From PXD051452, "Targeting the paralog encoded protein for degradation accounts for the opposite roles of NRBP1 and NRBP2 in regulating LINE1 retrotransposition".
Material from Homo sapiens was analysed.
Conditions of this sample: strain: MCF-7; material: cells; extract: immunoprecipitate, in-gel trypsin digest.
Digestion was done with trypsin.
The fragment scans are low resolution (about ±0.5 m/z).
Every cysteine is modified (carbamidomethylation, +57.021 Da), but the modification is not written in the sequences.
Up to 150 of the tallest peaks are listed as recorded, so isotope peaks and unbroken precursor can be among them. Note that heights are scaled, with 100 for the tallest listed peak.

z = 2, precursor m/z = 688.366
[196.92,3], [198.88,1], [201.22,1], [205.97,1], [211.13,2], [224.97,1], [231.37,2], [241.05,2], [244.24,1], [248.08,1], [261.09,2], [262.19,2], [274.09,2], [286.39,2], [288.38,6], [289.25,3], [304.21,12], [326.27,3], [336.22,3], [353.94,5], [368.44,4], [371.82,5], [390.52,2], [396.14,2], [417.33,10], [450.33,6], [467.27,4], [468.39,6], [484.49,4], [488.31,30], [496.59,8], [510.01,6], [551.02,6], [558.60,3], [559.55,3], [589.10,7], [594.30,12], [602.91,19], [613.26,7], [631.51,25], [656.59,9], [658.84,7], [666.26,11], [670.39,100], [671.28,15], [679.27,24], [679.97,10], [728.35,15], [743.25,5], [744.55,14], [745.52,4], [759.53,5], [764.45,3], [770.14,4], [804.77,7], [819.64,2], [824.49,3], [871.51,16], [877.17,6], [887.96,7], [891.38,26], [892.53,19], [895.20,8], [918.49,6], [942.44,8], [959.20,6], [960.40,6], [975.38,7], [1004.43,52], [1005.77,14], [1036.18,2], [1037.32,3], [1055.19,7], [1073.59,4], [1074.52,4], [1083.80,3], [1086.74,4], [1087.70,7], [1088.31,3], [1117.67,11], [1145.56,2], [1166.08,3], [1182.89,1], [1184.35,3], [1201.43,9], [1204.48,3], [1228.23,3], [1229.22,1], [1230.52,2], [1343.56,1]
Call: GNSIIM[+15.9949]LE[+14.0157]ALER
Confidence: 90%
PTMs: oxidation on M6 and methylation on E8; Monoisotopic mass: 1374.7177 Da; Intensity explained: 40%; Measured neutral mass: 1374.717 Da; Residues whose order the peaks leave open: G1-N2
Ion assignments: 1004.43 y8; 488.31 y4; 891.38 y7; 631.51 y5; 679.27 parent-H2O²⁺; 602.91 y10²⁺; 871.51 b8-NH3; 728.35 b7-NH3; 744.55 y6; 304.21 y2; 1117.67 y9; 417.33 y3; 1201.43 b11; 942.44 b9-NH3; 468.39 b5-NH3; 467.27 b5-H2O; 559.55 y9²⁺